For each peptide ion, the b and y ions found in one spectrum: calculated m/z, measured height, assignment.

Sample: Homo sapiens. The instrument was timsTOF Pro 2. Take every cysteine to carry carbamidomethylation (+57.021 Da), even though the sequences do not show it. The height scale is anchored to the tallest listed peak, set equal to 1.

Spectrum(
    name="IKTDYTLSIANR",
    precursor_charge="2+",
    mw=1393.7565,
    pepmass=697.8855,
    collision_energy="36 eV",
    mz_array=[360.199,458.261,673.399,722.372,774.447,922.488,937.510,1035.572,1052.537,1153.585],
    intensity_array=[0.528,0.621,0.194,0.361,0.796,0.204,0.204,0.250,0.194,1.000],
    assignment=["y3+","b4+","y6+","b6+","y7+","b8+","y8+","b9+","y9+","y10+"]
)

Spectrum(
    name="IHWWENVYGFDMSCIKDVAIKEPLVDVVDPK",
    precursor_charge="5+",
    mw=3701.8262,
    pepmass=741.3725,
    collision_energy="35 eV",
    mz_array=[244.166,437.230,483.235,557.329,619.853,672.356,711.914,866.394,965.463,981.562,1110.604,1447.643],
    intensity_array=[0.463,1.000,1.000,0.370,0.759,0.648,0.778,0.296,0.185,0.648,0.907,0.185],
    assignment=["y2+","b3+","b7++","y5+","y11++","y6+","y13++","b6+","b7+","y9+","y10+","b11+"]
)

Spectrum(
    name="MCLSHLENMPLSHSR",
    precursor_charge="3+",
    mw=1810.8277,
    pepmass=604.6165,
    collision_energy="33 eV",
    mz_array=[315.130,348.693,399.210,414.213,436.194,471.235,486.242,493.215,535.756,558.735,592.298,599.326,607.262,660.828,696.379,704.344,760.886,827.419,941.462,985.423,1070.505,1183.589,1320.648],
    intensity_array=[0.135,0.192,0.122,0.107,0.117,0.124,0.235,0.083,0.019,0.053,0.120,0.218,0.047,0.111,1.000,0.079,0.053,0.167,0.143,0.043,0.122,0.100,0.047],
    assignment=["b5++","y6++","y3+","y7++","b7++","y8++","y4+","b8++","y9++","b9++","y10++","y5+","b10++","y11++","y6+","y12++","y13++","y7+","y8+","b8+","y9+","y10+","y11+"]
)

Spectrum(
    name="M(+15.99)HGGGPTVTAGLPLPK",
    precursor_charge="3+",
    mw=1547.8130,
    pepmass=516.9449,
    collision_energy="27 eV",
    mz_array=[285.102,456.166,547.334,624.408,654.266,695.445],
    intensity_array=[1.000,0.718,0.654,0.436,0.449,0.128],
    assignment=["b2+","b5+","y11++","y6+","b7+","y7+"]
)

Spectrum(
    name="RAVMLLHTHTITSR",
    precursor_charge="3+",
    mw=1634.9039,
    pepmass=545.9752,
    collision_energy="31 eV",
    mz_array=[286.173,363.199,458.254,476.283,571.338,577.330,684.423,714.389,815.437,952.496],
    intensity_array=[0.117,0.585,0.266,0.372,0.394,1.000,0.160,0.106,0.638,0.585],
    assignment=["b5++","y3+","b4+","y4+","b5+","y5+","b6+","y6+","y7+","y8+"]
)

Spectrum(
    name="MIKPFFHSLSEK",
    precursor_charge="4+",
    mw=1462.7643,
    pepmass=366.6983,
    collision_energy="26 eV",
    mz_array=[363.187,476.271,563.304,700.362,847.431],
    intensity_array=[1.000,0.708,0.461,0.438,0.584],
    assignment=["y3+","y4+","y5+","y6+","y7+"]
)

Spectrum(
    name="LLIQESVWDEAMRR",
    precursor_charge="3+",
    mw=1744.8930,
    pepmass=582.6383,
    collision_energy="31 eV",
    mz_array=[227.175,331.220,462.261,468.318,482.227,531.761,533.298,575.277,639.798,662.340,703.828,760.370,777.367,816.912,963.447,1149.547],
    intensity_array=[0.466,0.568,0.085,0.246,0.339,0.246,0.085,0.796,0.407,0.246,0.669,1.000,0.093,0.534,0.085,0.186],
    assignment=["b2+","y2+","y3+","b4+","y7++","y8++","y4+","y9++","y10++","y5+","y11++","y12++","y6+","y13++","y7+","y9+"]
)

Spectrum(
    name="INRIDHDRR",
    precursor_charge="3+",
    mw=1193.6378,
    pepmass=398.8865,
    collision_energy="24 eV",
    mz_array=[292.157,331.220,375.206,384.235,510.770,541.284,612.346,698.333,864.432],
    intensity_array=[0.773,0.394,0.939,0.818,1.000,0.379,0.849,0.606,0.364],
    assignment=["y4++","y2+","b6++","b3+","b8++","y8++","b5+","y5+","b7+"]
)